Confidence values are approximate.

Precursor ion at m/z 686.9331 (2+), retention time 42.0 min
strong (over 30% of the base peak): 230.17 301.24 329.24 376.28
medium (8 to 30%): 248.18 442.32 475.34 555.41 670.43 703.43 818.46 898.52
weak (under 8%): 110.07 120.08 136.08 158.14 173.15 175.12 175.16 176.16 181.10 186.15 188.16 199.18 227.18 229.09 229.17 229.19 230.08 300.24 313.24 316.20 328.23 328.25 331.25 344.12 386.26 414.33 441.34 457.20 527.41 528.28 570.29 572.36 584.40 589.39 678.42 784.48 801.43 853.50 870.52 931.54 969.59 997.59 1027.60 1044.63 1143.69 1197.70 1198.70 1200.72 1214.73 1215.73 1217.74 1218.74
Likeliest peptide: [+229.1629]-VILDNNVK[+229.1629] (high)
PTMs: a TMT 6/10/11-plex tag on the N-terminus and a TMT 6/10/11-plex tag on K8
Elemental formula: C56[13C]8H111N13[15N]2O17
Calculated monoisotopic mass: 1371.8491 Da
Precursor error: +1.8 ppm
Backbone bonds with an ion: 7 of 7
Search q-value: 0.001
Protein match: N-alpha-acetyltransferase 15, NatA auxiliary subunit, putative (PF3D7_1244100, Q8I4Y9)
Organism: Plasmodium falciparum
Precursor neutral mass: 1371.852 Da
Fragment annotation: 199.18 IL-CO internal, 227.18 IL internal, 229.09 NN internal, 230.08 DN internal, 230.17 whole tag, 301.24 a1, 329.24 b1, 344.12 DNN internal, 376.28 y1, 414.33 a2, 442.32 b2, 457.20 LDNN internal, 475.34 y2, 527.41 a3, 555.41 b3, 572.36 y3-NH3, 589.39 y3, 670.43 b4, 678.42 p-NH3^2, 703.43 y4, 784.48 b5, 801.43 y5-NH3, 818.46 y5, 870.52 a6, 898.52 b6, 931.54 y6, 969.59 a7, 997.59 b7, 1027.60 y7-NH3, 1044.63 y7

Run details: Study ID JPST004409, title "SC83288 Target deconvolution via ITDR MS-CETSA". The biological material was derived from Plasmodium falciparum. Proteolytic enzyme: trypsin. MS2 spectra: HCD, acquired on Q Exactive.